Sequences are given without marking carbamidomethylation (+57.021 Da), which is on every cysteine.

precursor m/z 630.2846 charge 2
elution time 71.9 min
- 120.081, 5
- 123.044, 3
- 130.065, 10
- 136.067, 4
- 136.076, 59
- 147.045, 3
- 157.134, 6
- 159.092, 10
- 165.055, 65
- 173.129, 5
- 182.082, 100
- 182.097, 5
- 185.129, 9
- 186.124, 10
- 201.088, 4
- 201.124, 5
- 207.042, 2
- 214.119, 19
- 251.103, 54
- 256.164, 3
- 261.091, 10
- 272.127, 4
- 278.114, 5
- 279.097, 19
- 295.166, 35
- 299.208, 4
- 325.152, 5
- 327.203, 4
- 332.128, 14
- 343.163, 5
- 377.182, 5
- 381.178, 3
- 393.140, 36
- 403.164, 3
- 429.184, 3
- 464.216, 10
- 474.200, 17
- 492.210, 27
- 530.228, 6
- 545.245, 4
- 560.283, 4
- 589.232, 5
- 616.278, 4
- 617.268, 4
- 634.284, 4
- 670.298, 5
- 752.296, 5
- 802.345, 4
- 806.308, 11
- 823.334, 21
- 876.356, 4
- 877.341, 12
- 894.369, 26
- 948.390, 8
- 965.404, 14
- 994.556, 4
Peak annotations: y1+ (182.082) | imm(Y) (136.076) | a2+ (251.103) | b3+ (393.140) | y2+ (295.166) | b4+ (492.210) | b8+ (894.369) | b7+ (823.334) | b2+ (279.097) | int(NV) (214.119) | b4-H2O+ (474.200) | b9+ (965.404) | int(MEA) (332.128) | b8-NH3+ (877.341) | b7-NH3+ (806.308) | a4+ (464.216) | b2-H2O+ (261.091) | int(NV-CO) (186.124) | int(AL) (185.129) | int(AL-CO) (157.134) | int(EAAA) (343.163) | int(YNV) (377.182) | b6+ (752.296) | int(YN) (278.114) | int(EA) (201.088) | b8-H2O+ (876.356) | int(AAAL) (327.203) | int(EAA) (272.127) | int(MEAA) (403.164) | int(AAL) (256.164)
Candidate: DYNVMEAAALY
Reliability: 99%
Mods: none
Molecular formula: C56H82N12O19S
Calculated monoisotopic mass: 1258.5540 Da
Mass error: +0.5 ppm
Backbone bonds with an ion: 8 of 10
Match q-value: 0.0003
Observed mass: 1258.555 Da
Order taken from the database: D1-Y2, M5-E6

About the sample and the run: Digest: trypsin. MS/MS on Q Exactive, fragmentation by HCD.